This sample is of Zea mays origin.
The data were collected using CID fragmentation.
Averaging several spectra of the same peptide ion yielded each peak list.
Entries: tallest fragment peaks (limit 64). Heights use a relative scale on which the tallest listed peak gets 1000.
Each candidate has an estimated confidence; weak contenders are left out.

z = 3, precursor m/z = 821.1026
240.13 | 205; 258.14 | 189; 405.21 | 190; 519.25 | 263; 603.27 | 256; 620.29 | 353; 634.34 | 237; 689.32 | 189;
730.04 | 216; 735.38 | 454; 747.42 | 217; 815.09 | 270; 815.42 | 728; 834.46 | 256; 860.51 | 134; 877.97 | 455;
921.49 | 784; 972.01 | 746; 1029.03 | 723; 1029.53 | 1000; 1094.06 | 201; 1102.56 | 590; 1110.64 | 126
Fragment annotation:
- 240.13: b3-H2O
- 258.14: b3
- 405.21: b4
- 519.25: b5
- 603.27: b6-NH3
- 620.29: b6
- 634.34: y6
- 689.32: b7-H2O
- 735.38: y20^3
- 747.42: y7
- 815.09: p-H2O^3
- 815.42: p-NH3^3
- 834.46: y15^2
- 860.51: y8
- 877.97: y16^2
- 921.49: y17^2
- 972.01: y18^2
- 1029.03: y19^2
- 1029.53: y19^2 iso1
- 1094.06: y20-NH3^2
- 1102.56: y20^2
- 1110.64: y10
Top hit: GSIFNTSSDTEVILHLIATSLSR (highly likely)
PTMs: none
Calculated monoisotopic mass: 2460.2860 Da
Intensity explained: 98%
Stretches of unproven order: G1-I3, D9-I13, L14-H15, A18-R23